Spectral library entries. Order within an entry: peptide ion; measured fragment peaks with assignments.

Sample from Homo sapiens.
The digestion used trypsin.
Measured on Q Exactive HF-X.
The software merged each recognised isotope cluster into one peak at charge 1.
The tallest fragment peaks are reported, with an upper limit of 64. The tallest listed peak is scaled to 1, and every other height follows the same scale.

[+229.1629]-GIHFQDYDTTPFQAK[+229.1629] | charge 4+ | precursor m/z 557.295
489.359 | 1.000
376.275 | 0.917 (y1)
602.444 | 0.587
367.161 | 0.528
596.289 | 0.422
385.171 | 0.317
230.170 | 0.300 (whole tag)
927.488 | 0.282 (b6)
613.315 | 0.248
230.113 | 0.240
888.547 | 0.225
447.312 | 0.199 (y2)
537.334 | 0.174 (b3)
495.219 | 0.169
2515.382 | 0.154
1205.577 | 0.138 (b8)
2614.447 | 0.135
2271.308 | 0.132
155.081 | 0.125
120.081 | 0.121 (F immonium)
713.476 | 0.118
2357.251 | 0.115
730.502 | 0.115
227.137 | 0.107
238.118 | 0.107
384.187 | 0.106
513.230 | 0.105
2113.183 | 0.100
759.506 | 0.099
812.460 | 0.099 (b5)
212.103 | 0.095
357.175 | 0.095
575.371 | 0.094 (y3)
145.097 | 0.094
101.071 | 0.093 (Q immonium)
266.113 | 0.087
2456.319 | 0.086
194.130 | 0.084
356.749 | 0.083
626.314 | 0.081
175.119 | 0.078
524.304 | 0.077
217.133 | 0.077
284.124 | 0.075
235.650 | 0.072
2341.234 | 0.072
1288.615 | 0.072 (b9-H2O)
213.139 | 0.069
709.374 | 0.068
387.255 | 0.068
173.092 | 0.067
110.071 | 0.064 (H immonium)
136.076 | 0.064 (Y immonium)
400.276 | 0.061 (b2)
287.190 | 0.060 (b1)
1062.556 | 0.056
402.198 | 0.055
488.357 | 0.052
1627.842 | 0.052
370.229 | 0.052
2361.256 | 0.049
2386.336 | 0.049
684.403 | 0.048 (b4)
283.140 | 0.047
Reliability: 99%

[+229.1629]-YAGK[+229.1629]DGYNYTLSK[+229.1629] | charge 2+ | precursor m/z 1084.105
2167.201 | 1.000 (precursor)
2010.077 | 0.251
230.170 | 0.207 (whole tag)
993.578 | 0.199 (b5)
1174.631 | 0.116 (y8)
463.308 | 0.093 (y2)
2150.190 | 0.089
2013.081 | 0.078
376.275 | 0.065 (y1)
393.233 | 0.057 (b1)
213.509 | 0.047
576.393 | 0.047 (y3)
1775.983 | 0.045
1327.704 | 0.042 (b8)
677.439 | 0.036 (y4)
796.914 | 0.030
878.550 | 0.030 (b4)
464.272 | 0.030 (b2)
1703.934 | 0.029 (y11)
840.505 | 0.028 (y5)
213.518 | 0.022
1185.668 | 0.022
365.239 | 0.019 (a1)
1992.052 | 0.018
954.548 | 0.016 (y6)
1939.036 | 0.016
1062.591 | 0.016
853.460 | 0.015
1462.773 | 0.014 (a9)
1490.769 | 0.013 (b9)
155.126 | 0.013
1289.650 | 0.012 (y9)
1810.947 | 0.012
230.177 | 0.012
176.160 | 0.011
1214.666 | 0.011
839.459 | 0.011
188.160 | 0.011
1592.814 | 0.011
173.150 | 0.010
Reliability: 99%